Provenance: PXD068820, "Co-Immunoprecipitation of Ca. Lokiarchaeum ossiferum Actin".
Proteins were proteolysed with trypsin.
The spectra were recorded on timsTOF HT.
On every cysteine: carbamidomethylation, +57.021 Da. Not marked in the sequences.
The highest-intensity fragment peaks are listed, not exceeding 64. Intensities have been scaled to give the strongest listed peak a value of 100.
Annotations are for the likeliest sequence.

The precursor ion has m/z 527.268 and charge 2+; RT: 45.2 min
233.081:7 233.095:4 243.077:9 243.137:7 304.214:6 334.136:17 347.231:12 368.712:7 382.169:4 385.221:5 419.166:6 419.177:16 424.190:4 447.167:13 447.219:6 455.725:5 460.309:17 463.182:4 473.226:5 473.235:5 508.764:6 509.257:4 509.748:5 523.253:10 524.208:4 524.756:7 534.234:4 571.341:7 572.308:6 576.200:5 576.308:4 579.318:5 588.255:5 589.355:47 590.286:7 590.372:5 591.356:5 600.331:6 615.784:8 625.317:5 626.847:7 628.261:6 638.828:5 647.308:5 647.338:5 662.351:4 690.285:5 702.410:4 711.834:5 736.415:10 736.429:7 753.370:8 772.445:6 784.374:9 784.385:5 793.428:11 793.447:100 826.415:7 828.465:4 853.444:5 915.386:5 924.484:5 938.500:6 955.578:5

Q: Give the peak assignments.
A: 347.231: y3 +ISK | 460.309: y4 +L | 589.355: y5 +E | 736.429: y6 +F | 368.712: y6^2+ | 793.447: y7 +G | 924.484: y8 +M | 571.341: y5-H2O | 243.077: b2-H2O | 447.167: b4-H2O | 233.095: a2

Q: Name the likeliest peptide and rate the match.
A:
* EMGFELISK, probability 99%

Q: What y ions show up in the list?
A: y3, y4, y5, y6, y7 and y8.

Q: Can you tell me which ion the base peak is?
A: The peak at m/z 793.447 is assigned to y7, which represents the last 7 residues (GFELISK), charge 1+.